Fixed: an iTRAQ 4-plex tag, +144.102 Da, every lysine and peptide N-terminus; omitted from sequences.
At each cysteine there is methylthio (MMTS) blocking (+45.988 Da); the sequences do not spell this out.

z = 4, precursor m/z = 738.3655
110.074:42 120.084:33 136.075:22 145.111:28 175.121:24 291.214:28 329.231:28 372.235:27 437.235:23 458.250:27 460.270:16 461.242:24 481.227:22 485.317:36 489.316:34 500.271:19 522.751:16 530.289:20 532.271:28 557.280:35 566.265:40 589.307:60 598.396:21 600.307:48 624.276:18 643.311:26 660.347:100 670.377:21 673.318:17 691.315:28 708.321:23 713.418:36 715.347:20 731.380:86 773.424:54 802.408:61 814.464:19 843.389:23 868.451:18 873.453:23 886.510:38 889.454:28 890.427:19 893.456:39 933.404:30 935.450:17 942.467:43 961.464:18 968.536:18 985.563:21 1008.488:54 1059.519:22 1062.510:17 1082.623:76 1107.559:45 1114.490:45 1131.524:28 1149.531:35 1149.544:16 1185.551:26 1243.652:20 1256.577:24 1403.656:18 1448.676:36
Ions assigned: 175.121 [y1 +R]; 600.307 [y4 +YVY]; 715.347 [y5 +D]; 843.389 [y6 +Q]; 942.467 [y7 +V]; 1185.551 [y10 +AGD]; 1256.577 [y11 +A]; 1403.656 [y12 +F]; 530.289 [b4]; 890.427 [b8]; 961.464 [b9 +A]; 481.227 [b9^2]; 1062.510 [b10 +T]; 1149.544 [b11 +S]; 1448.676 [b14 +IEG]; 522.751 [b10-H2O^2]; 1131.524 [b11-H2O]; 566.265 [b11-H2O^2]; 136.075 [imm. Y]; 145.111 [whole tag]
Best candidate: GGRDGMATATSIEGVFAAGDVQDYVYR
How sure: 90%
Molecular formula: C124[13C]3H196N35[15N]O43S
Calculated mass: 2949.4049 Da
Mass error: +9.5 ppm
Cleavages seen: 14 of 26
From protein: Thioredoxin reductase (trxB, A0A2W1KTR6)
Species: Acidithiobacillus ferrooxidans
Observed mass: 2949.433 Da
Order not shown by the fragments: G1-D4, G5-T8, I12-G14, A18-D20, Y24-Y26

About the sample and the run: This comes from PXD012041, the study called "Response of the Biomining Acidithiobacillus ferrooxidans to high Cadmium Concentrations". The sample was obtained from Acidithiobacillus ferrooxidans ATCC 53993. Recorded for this sample: strain: ATCC 53993; material: cells; itraq mix: control (114), adapted to 100 mM CdSO4 (115), 60 min shock in 75 mM CdSO4 (116). Digestion of the proteins employed trypsin. Measurements were performed with TripleTOF 5600 as the instrument.